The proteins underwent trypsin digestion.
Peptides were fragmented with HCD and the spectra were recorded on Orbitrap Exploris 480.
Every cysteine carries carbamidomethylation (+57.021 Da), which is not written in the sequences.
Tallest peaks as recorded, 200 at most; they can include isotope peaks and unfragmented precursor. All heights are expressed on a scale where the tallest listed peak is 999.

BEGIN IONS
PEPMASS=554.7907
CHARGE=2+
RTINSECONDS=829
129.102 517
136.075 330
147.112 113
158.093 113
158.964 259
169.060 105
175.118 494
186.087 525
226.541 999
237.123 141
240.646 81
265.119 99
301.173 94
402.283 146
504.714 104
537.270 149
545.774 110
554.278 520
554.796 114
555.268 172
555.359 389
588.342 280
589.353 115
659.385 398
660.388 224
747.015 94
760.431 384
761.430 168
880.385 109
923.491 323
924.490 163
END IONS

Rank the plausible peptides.
- ANYTAADVKR 0.99

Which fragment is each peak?
186.087 = b2; 175.118 = y1; 659.385 = y6; 760.431 = y7; 136.075 = imm(Y); 923.491 = y8; 588.342 = y5; 660.388 = y6 isotope; 761.430 = y7 isotope; 924.490 = y8 isotope; 402.283 = y3; 237.123 = int YT-CO; 158.093 = a2; 169.060 = b2-NH3; 265.119 = int YT

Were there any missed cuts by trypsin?
The sequence shows 1: after K9.

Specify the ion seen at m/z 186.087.
The peak at m/z 186.087 is assigned to b2, which represents the first 2 residues (AN), charge 1+.

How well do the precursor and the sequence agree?
Against the calculated m/z of 554.7909, the error is -0.4 ppm.

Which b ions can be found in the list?
b2.